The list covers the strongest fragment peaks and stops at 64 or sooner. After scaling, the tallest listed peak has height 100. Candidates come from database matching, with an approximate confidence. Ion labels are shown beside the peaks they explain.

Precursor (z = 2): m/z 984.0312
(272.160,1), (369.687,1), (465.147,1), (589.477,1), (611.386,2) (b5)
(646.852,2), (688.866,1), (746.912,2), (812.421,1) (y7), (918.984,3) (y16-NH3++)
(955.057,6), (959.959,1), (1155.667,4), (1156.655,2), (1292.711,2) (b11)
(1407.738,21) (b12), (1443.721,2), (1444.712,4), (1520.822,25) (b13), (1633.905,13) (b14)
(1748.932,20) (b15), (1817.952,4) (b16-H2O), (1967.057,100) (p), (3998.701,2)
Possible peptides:
- IRLEVGPNYLHDIIDSI, probability 0.90
Modified residues: none
Chemical formula: C89H143N23O27
Precursor error: -2.3 ppm
Cleavages seen: 7 of 16
From protein: Uncharacterized protein (NVIE_004530, A0A060HN47)
Position in protein: 327-343
Taxon: Nitrososphaera viennensis
Precursor neutral mass: 1966.048 Da
Order not fixed by the main ion series: I1-V5, G6-L10, S16-I17

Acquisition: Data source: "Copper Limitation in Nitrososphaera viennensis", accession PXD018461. Species of origin: Nitrososphaera viennensis EN76. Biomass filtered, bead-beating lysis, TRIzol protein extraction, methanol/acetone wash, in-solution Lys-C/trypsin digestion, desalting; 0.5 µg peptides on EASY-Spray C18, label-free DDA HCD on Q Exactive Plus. The proteins had been digested by trypsin. Source instrument: Q Exactive Plus. Peaks come from MaxQuant's processed lists, in which most multiply charged fragments are given as 1+.